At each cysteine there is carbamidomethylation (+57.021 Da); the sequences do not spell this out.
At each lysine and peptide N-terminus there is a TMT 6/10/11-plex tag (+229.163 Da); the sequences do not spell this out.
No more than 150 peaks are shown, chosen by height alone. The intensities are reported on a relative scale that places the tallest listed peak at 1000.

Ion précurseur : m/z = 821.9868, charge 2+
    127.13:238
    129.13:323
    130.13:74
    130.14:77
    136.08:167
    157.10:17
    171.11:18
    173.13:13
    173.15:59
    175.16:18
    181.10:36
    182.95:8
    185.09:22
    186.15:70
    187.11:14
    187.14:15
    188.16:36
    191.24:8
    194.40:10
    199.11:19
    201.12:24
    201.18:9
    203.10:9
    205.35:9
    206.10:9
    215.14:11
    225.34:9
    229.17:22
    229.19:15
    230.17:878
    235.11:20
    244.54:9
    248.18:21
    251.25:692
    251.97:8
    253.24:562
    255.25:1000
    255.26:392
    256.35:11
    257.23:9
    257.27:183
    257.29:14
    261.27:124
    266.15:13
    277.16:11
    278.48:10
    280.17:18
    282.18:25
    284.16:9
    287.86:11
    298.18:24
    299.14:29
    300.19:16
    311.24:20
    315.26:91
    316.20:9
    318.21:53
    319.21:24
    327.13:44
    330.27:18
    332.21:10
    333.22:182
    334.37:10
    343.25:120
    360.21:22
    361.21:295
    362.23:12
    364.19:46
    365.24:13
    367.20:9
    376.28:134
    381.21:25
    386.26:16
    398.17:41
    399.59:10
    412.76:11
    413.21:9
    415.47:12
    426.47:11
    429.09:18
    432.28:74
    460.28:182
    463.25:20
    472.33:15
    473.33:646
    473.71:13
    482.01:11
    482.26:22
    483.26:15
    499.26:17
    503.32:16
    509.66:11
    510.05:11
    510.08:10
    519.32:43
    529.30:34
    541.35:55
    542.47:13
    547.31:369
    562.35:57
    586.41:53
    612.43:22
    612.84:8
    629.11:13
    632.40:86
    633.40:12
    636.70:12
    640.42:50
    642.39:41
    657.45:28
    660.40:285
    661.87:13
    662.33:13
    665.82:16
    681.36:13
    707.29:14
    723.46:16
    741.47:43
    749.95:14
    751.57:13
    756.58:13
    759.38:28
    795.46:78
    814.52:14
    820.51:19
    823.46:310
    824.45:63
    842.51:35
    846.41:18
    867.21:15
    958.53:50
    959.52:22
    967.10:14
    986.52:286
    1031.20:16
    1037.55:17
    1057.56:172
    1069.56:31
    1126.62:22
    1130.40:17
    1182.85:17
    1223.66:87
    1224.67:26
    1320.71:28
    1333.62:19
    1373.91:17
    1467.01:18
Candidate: MVSLYYAIPK, probability 0.99
Chemical formula: C73[13C]8H129N13[15N]2O18S
Precursor error: +1.3 ppm
Share of listed intensity explained: 47%
From protein: Complement C3-like (A0A3Q2EAS2)
Peak assignments: 376.28 (y1), 473.33 (y2), 586.41 (y3), 657.45 (y4), 361.21 (b1), 460.28 (b2), 547.31 (b3), 660.40 (b4), 986.52 (b6), 1057.56 (b7), 640.42 (y4-NH3), 529.30 (b3-H2O), 642.39 (b4-H2O), 333.22 (a1), 432.28 (a2), 519.32 (a3), 632.40 (a4), 958.53 (a6), 282.18 (internal AIP), 300.19 (internal VSL), 364.19 (internal SLY), 398.17 (internal YYA), 463.25 (internal VSLY), 136.08 (Imm-Y), 230.17 (whole tag), 127.13 (reporter ion), 129.13 (reporter ion), 130.13 (reporter ion), 130.14 (reporter ion), 633.40 (a4 M+1)

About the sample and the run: Sampled organism(s): Cyprinodon variegatus. Experimental condition: run type: fraction series; material: liver; sex: male; TMT mix: 5 ethinyl estradiol 100 ng/L pools and 5 solvent control (DMSO) pools; time: 7 days exposure. The digesting enzyme was trypsin. MS instrument: LTQ Orbitrap Elite.